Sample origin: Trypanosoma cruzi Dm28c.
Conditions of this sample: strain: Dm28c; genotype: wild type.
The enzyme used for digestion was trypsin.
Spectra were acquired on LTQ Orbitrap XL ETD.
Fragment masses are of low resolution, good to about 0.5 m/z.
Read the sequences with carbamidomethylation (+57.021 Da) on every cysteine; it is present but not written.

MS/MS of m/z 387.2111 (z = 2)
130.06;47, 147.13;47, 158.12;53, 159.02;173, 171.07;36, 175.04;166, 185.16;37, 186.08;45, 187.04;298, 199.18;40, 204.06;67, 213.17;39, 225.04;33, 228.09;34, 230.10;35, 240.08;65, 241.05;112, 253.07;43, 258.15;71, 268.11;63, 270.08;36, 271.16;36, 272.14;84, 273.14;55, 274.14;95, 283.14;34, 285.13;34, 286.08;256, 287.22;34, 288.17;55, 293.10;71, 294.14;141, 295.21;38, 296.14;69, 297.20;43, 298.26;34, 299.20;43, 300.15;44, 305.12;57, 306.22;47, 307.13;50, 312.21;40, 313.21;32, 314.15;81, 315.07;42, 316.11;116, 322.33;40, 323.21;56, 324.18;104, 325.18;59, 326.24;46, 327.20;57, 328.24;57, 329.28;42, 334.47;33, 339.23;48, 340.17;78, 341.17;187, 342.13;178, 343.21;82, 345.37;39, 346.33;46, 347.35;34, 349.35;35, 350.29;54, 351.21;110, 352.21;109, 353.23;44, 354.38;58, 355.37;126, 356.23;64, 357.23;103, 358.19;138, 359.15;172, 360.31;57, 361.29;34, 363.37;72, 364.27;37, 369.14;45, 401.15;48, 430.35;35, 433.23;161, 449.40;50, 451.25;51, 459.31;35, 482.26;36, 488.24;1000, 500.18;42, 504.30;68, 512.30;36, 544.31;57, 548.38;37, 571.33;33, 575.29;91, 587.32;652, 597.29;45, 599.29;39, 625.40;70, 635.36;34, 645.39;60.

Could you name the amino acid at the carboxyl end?
Arginine, R.

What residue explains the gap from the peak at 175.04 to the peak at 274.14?
The separation is 99.10, consistent with valine (V) at residue mass 99.07.

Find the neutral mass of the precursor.
772.408 Da, obtained as 2 × (m/z − 1.00728).

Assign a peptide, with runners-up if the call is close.
DAVDVVR (fairly high, 95%)

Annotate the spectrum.
y1 175.04
y2 274.14
y4 488.24
y5 587.32
y5++ 294.14
b2 187.04
b3 286.08
b4 401.15
b5 500.18
b6 599.29
b3-H2O 268.11
a2 159.02
a3 258.15

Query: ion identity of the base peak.
m/z 488.24 is y4: the last 4 residues (DVVR), charge 1+.

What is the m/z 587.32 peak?
The signal at m/z 587.32 is annotated y5: the last 5 residues (VDVVR), charge 1+.

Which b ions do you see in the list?
b2, b3, b4, b5 and b6.